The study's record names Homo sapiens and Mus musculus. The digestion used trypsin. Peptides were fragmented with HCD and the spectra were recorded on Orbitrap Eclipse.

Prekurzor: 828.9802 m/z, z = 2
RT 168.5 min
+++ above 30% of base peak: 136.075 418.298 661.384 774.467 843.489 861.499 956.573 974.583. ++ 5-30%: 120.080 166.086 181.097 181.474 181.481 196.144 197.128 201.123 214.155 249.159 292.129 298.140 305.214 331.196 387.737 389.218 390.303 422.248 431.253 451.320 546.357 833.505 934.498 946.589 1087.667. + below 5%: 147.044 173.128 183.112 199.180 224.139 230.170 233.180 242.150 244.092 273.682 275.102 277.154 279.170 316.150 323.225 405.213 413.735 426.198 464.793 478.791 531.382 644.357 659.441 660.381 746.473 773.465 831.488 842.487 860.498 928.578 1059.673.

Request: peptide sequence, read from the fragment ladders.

The 2+ precursor ion, m/z 828.9802, has neutral mass 1655.946 Da.

Starting from a proton (1.007), the b series reads from the N-terminus:
b1 418.298: +417.291 = L/I with the terminal +304.21
b2 546.357: +128.059 = Q
b3 661.384: +115.027 = D
b4 774.467: +113.083 = L/I
b5 861.499: +87.032 = S
b6 974.583: +113.084 = L/I
b7 1087.667: +113.084 = L/I
Step from the final b ion to the whole peptide (MH+ - H2O): 551.28 = residues left unassigned

Reading, N- to C-terminus: [TMTpro]-LQDLSLL[551.28 Da] (unresolved stretches are given as masses). Each L may be isoleucine.

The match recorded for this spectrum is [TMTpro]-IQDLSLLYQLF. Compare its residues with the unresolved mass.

- YQLF: calculated 551.274, observed 551.28
Whole peptide: calculated 1655.946 Da, measured 1655.946.

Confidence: 99%
Fragment matches: 166.086 y1 | 279.170 y2 | 418.298 b1 | 546.357 b2 | 661.384 b3 | 774.467 b4 | 861.499 b5 | 974.583 b6 | 1087.667 b7 | 389.218 y3-H2O | 644.357 b3-NH3 | 843.489 b5-H2O | 956.573 b6-H2O | 390.303 a1 | 746.473 a4 | 833.505 a5 | 946.589 a6 | 1059.673 a7 | 173.128 internal LS-CO | 183.112 internal LS-H2O | 201.123 internal LS | 214.155 internal QL-CO | 242.150 internal QL | 244.092 internal QD | 249.159 internal LY-CO | 277.154 internal LY | 292.129 internal YQ | 298.140 internal DLS-H2O | 316.150 internal DLS | 405.213 internal LYQ | 120.080 F immonium | 136.075 Y immonium | 305.214 cleaved tag